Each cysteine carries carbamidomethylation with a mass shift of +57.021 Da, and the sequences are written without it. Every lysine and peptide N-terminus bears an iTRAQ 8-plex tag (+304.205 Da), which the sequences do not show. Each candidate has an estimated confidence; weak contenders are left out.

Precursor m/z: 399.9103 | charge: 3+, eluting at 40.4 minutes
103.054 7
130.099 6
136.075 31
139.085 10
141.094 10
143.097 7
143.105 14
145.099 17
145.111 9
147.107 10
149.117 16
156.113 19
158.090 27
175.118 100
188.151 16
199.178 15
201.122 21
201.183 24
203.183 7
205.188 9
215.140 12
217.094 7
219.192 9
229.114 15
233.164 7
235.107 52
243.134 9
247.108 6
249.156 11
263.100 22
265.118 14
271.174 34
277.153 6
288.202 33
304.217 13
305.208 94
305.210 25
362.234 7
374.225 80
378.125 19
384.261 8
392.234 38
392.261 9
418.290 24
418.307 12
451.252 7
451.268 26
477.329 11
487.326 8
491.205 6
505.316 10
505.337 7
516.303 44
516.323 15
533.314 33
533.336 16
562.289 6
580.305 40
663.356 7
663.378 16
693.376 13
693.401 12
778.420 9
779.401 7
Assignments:
ion	m/z
y1	175.118
y2	288.202
y3	451.268
y4	580.305
y5	693.401
b2	505.337
y1-NH3	158.090
y2-NH3	271.174
y4-H2O	562.289
b2-H2O	487.326
a2	477.329
immonium Y	136.075
Peptide matches:
1. SILEYLR: 45%
2. SLLEYIR: 45%
Mass alone cannot separate the I and L versions.
Measured neutral mass: 1196.709 Da

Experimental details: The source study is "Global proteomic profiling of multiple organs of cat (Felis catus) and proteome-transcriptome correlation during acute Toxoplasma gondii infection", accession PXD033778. Source species: Felis catus. Experimental condition: time: 7 days post-infection. enzyme=trypsin. Data were collected on TripleTOF 5600.